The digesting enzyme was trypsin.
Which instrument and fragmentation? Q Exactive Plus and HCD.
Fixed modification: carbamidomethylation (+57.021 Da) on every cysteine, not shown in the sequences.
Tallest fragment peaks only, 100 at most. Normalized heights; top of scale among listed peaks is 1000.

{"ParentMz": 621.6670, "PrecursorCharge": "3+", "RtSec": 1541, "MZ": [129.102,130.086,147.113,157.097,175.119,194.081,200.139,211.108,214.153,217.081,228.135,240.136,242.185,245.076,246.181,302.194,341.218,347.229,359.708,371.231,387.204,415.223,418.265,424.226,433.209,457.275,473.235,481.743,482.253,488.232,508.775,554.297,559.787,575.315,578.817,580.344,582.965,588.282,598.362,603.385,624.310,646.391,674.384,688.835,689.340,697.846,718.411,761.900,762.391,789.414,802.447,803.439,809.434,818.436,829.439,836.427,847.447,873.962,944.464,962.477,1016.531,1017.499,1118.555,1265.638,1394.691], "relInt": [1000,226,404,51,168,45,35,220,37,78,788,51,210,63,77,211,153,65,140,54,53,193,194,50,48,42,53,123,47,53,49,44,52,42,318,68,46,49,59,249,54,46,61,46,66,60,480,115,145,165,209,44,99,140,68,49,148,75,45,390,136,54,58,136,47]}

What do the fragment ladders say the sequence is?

Precursor m/z 621.6670, charge 3+, neutral mass 1861.979 Da.

Stepping through the y ions from the C-terminus, beginning from water plus a proton (19.018):
y1 147.113: +128.095 = K
y2 246.181: +99.068 = V
y3 347.229: +101.048 = T
y4 418.265: +71.036 = A
y6 603.385: +185.120 = possibly G + K (order not shown)
y7 718.411: +115.026 = maybe D
y8 847.447: +129.036 = E
y9 962.477: +115.030 = D
y11 1118.555: +156.078 = possibly G + V (order not shown)
y12 1265.638: +147.083 = F
y13 1394.691: +129.053 = E
Step from the final y ion to the whole peptide (MH+): 468.30 = a gap of unknown composition

Reading the b ions from the N-terminus, with a proton (1.007) as the start:
b2 228.135: +227.128 = possibly A + R, or L/I + N, or Q + V (order not shown)
b3 341.218: +113.083 = L/I
b5 598.362: +257.144 = possibly E + K, or R + T (order not shown)
b7 802.447: +204.085 = possibly F + G (order not shown)
b9 1016.531: +214.084 = possibly D + V (order not shown)

The complement of y 1394.691 lies 128.08 from b 341.218: K
The complement of y 1118.555 lies 57.01 from b 802.447: G
The complement of y 962.477 lies 99.07 from b 802.447: V

Partial sequence: (227.128 Da)LKEFGVDE(115.026 Da)(185.120 Da)ATVK. L = Leu or Ile.

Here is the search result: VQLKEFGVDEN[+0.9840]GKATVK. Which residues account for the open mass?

The gap of 227.128 is VQ, calculated 227.127.
The gap of 115.026 is N[+0.9840], calculated 115.027.
The gap of 185.120 is GK, calculated 185.116.
Its calculated mass is 1861.979 Da, and the precursor gives 1861.979.

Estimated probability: 0.99
What each peak is: 129.102 = y1-H2O | 228.135 = b2 | 718.411 = y7 | 147.113 = y1 | 962.477 = y9 | 603.385 = y6 | 130.086 = y1-NH3 | 211.108 = b2-NH3 | 302.194 = y6(2+) | 242.185 = internal LK | 802.447 = b7 | 418.265 = y4 | 415.223 = y8-H2O(2+) | 341.218 = b3 | 847.447 = y8 | 359.708 = y7(2+) | 818.436 = y15(2+) | 1016.531 = b9 | 1265.638 = y12 | 481.743 = y9(2+) | 761.900 = y14(2+) | 809.434 = y15-H2O(2+) | 217.081 = internal DE-CO | 246.181 = y2 | 873.962 = y16-NH3(2+) | 580.344 = b5-H2O | 829.439 = y8-H2O | 689.340 = y13-NH3(2+) | 347.229 = y3 | 245.076 = internal DE | 697.846 = y13(2+) | 598.362 = b5 | 1118.555 = y11 | 371.231 = internal LKE | 624.310 = y12-H2O(2+) | 473.235 = y9-NH3(2+) | 559.787 = y11(2+) | 157.097 = internal GV | 424.226 = y8(2+) | 508.775 = b9(2+) | 433.209 = internal EFGV | 1394.691 = y13 | 688.835 = y13-H2O(2+) | 944.464 = y9-H2O | 200.139 = a2